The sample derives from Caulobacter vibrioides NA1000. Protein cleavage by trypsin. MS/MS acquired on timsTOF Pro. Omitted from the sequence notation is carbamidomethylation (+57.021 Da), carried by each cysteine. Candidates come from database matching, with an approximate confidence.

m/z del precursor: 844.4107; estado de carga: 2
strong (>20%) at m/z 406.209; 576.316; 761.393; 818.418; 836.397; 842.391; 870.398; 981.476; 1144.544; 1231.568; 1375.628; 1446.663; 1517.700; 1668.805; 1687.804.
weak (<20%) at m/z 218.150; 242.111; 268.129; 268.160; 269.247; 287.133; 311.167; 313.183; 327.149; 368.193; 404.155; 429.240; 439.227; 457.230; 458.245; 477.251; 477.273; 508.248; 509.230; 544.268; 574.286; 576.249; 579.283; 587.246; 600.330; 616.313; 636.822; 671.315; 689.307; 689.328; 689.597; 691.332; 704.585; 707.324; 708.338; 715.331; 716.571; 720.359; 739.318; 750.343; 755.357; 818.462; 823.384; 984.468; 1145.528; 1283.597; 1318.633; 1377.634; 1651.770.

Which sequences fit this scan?
GIAAGSSYYGGQVAGMAK - 99%

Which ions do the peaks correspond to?
  218.150 y2
  287.133 int(AAGS)
  313.183 b4
  406.209 y4
  439.227 b6-H2O
  477.251 y5
  544.268 b7
  576.316 y6
  689.328 b8-H2O
  707.324 b8
  715.331 y15-NH3++
  750.343 y16-H2O++
  761.393 y8
  818.418 y9
  870.398 b9
  981.476 y10
  1144.544 y11
  1231.568 y12
  1375.628 y14
  1446.663 y15
  1517.700 y16
  1687.804 prec

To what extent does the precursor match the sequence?
theoretical_mz=844.4091; error=+1.9 ppm.